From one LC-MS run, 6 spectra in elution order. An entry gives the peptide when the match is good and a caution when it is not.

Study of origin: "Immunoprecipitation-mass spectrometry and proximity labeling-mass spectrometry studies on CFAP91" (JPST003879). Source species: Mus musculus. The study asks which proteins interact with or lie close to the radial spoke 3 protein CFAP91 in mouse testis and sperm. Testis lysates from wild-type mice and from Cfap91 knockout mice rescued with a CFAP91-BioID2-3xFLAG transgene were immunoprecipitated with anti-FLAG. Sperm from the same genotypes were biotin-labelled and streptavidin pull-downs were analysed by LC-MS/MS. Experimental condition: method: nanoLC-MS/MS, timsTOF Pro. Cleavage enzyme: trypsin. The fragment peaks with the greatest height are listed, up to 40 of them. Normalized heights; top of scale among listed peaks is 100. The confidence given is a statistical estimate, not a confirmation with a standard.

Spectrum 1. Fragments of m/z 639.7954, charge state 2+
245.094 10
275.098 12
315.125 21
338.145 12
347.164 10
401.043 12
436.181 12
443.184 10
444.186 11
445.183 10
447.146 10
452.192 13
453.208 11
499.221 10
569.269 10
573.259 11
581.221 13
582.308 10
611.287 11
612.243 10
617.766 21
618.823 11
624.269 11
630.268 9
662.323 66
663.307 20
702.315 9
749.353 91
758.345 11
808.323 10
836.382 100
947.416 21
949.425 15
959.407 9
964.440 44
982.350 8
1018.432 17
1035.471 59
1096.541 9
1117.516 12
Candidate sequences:
* [+57.0215]-DAAQSSPAFGDR | very low, 35%
* something else | moderate, 65%
Fragment annotation: 315.125: b3 | 347.164: y3 | 443.184: b4 | 662.323: y6 | 749.353: y7 | 836.382: y8 | 947.416: y9-NH3 | 964.440: y9 | 1035.471: y10

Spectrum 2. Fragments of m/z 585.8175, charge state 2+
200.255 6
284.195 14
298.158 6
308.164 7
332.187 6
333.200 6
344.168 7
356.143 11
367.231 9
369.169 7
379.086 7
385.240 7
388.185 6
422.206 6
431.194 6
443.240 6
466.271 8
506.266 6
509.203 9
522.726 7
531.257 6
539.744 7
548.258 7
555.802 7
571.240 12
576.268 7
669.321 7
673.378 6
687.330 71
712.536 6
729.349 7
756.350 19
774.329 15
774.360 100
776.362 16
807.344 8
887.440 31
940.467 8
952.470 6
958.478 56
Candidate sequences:
* VLAISPEE[+57.0215]QK | very low, 15%
* VLAISPE[+57.0215]EQK | very low, 15%
* something else | moderate, 70%
The doubt is over which residue is modified.
Fragment annotation (top candidate): 284.195: b3 | 344.168: y5(2+) | 385.240: int LAIS | 669.321: y5-H2O | 687.330: y5 | 756.350: y6-H2O | 774.360: y6 | 887.440: y7 | 940.467: y8-H2O | 958.478: y8

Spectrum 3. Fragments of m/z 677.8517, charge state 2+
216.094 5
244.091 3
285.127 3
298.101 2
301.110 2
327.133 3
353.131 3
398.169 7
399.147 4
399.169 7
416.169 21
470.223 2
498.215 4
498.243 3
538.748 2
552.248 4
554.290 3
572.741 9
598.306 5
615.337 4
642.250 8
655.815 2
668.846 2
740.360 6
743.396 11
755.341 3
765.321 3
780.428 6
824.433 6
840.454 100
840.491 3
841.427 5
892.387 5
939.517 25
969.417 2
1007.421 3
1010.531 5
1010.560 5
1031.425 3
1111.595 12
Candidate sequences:
* [+57.0215]-GETAVPGAPETLR | low, 55%
* GE[+57.0215]TAVPGAPETLR | very low, 15%
* something else | very low, 30%
The doubt is over which residue is modified.
Fragment annotation (top candidate): 216.094: a2 | 244.091: b2 | 327.133: b3-H2O | 398.169: b4-H2O | 416.169: b4 | 598.306: y5-NH3 | 615.337: y5 | 668.846: p-H2O(2+) | 740.360: b8 | 743.396: y7 | 840.454: y8 | 939.517: y9 | 1010.560: y10 | 1111.595: y11

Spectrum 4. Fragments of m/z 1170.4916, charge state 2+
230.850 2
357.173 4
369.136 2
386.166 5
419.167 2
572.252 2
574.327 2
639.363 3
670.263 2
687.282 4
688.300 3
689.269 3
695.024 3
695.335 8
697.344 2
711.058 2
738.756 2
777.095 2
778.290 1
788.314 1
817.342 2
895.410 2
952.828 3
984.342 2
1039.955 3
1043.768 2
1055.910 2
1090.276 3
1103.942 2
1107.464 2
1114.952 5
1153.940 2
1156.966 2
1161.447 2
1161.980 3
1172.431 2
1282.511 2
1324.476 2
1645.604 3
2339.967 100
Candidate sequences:
* [+57.0215]-AQEVSDEGADQEEEAYLRED | very low, 35%
* something else | moderate, 65%
Fragment annotation: 369.136: b3-NH3 | 386.166: b3 | 670.263: b6-NH3 | 687.282: b6 | 695.335: y5 | 895.410: y7 | 1161.980: p-NH3(2+) | 2339.967: p

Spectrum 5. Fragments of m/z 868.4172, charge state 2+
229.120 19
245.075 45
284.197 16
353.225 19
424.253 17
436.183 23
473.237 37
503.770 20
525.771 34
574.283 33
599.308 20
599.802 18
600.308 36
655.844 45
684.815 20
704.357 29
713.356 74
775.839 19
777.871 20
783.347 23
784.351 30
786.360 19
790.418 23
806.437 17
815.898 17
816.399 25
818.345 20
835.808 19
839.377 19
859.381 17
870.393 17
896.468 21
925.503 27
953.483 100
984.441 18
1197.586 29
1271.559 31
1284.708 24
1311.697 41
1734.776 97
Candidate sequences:
* [+57.0215]-IISAHPNYPFLDEY | moderate, 65%
* something else | very low, 35%
Fragment annotation: 284.197: b2 | 353.225: b3-H2O | 424.253: b4-H2O | 473.237: int PFLD | 525.771: b9(2+) | 599.308: b10(2+) | 655.844: b11(2+) | 704.357: b12-H2O(2+) | 713.356: b12(2+) | 777.871: b13(2+) | 783.347: y6 | 790.418: b7 | 953.483: b8 | 1197.586: b10

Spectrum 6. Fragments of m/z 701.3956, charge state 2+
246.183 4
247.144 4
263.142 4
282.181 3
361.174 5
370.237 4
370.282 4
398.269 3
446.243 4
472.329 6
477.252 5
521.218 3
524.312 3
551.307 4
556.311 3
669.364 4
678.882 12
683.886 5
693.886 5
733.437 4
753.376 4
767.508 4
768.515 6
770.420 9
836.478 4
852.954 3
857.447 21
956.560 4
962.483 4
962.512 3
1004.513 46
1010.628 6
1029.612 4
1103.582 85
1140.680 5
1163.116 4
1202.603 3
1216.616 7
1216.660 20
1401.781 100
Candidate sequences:
* [+57.0215]-KLVFSTFSLFR | moderate, 80%
* K[+57.0215]LVFSTFSLFR | very low, 10%
The doubt is over which residue is modified.
Fragment annotation (top candidate): 247.144: int VF | 282.181: b2-NH3 | 370.282: a3 | 398.269: b3 | 669.364: y5 | 733.437: b6 | 753.376: y6-NH3 | 770.420: y6 | 857.447: y7 | 1004.513: y8 | 1103.582: y9 | 1216.660: y10 | 1401.781: p